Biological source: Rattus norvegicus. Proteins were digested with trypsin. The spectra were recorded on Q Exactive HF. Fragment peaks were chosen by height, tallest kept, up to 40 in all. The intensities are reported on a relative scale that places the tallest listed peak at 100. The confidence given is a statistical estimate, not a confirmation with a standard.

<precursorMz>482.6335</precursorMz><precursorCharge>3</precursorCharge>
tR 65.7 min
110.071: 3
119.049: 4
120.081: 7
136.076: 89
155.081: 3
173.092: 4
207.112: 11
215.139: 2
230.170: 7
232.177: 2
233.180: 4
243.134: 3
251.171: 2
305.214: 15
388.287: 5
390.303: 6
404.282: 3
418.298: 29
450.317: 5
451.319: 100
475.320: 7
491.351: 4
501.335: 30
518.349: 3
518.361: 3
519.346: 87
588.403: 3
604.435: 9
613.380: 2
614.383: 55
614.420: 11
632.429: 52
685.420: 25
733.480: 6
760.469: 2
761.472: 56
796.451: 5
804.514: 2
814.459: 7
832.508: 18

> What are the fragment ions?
{"y1": 451.32, "y2": 614.38, "y3": 685.42, "y4": 814.46, "b1": 418.30, "b2": 519.35, "b3": 632.43, "b4": 761.47, "b5": 832.51, "y4-H2O": 796.45, "b2-H2O": 501.34, "b3-H2O": 614.42, "a1": 390.30, "a2": 491.35, "a3": 604.44, "a4": 733.48, "a5": 804.51, "internal TI": 215.14, "internal IE": 243.13, "imm(Y)": 136.08, "whole tag": 305.21}

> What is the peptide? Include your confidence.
{"(tmtpro)-LTIEAYK(tmtpro)": "99%"}

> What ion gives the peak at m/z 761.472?
Assignment for m/z 761.472: b4, i.e. the first 4 residues (LTIE), charge 1+.